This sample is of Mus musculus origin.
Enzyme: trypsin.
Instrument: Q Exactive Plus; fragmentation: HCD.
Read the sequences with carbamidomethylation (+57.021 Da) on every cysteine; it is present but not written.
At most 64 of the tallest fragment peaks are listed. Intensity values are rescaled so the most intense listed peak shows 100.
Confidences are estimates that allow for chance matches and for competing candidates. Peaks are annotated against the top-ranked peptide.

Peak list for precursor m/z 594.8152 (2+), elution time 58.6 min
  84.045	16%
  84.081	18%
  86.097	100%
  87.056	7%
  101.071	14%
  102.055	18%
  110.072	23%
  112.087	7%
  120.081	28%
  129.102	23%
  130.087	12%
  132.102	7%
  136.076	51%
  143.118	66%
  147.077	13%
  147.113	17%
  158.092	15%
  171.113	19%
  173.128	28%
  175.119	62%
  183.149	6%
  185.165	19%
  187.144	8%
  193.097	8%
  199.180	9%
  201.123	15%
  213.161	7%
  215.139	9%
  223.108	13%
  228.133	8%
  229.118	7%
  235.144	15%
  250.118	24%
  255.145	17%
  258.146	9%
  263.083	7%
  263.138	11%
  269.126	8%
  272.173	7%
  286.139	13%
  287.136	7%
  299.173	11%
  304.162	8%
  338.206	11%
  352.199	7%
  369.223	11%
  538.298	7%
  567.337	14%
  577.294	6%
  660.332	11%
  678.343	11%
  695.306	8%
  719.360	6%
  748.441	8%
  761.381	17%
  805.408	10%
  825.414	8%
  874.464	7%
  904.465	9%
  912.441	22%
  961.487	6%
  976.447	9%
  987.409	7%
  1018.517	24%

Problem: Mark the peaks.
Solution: {"y1": 175.119, "y2": 304.162, "y5": 660.332, "y6": 761.381, "y7": 874.464, "y8": 961.487, "y9": 1018.517, "b2": 171.113, "b3": 228.133, "y1-NH3": 158.092, "y2-NH3": 287.136, "a2": 143.118, "GSL internal": 258.146, "imm. E-H2O": 84.045, "imm. L/I": 86.097, "imm. N": 87.056, "imm. E": 102.055, "imm. R-NH3": 112.087}

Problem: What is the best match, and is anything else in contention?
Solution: AVGSLTINEER (confident)

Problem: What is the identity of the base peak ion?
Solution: What appears at m/z 86.097 is imm. L/I, namely the immonium ion of leucine or isoleucine.

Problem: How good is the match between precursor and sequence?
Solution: Taking 594.8146 as the calculated m/z, the error equals +1.0 ppm.

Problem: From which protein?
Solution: Glutamate receptor ionotropic, NMDA 2A (Grin2a, P35436), residues 508 to 518 (not unique: other genes encoding it, 1).

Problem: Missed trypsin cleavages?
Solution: No missed sites.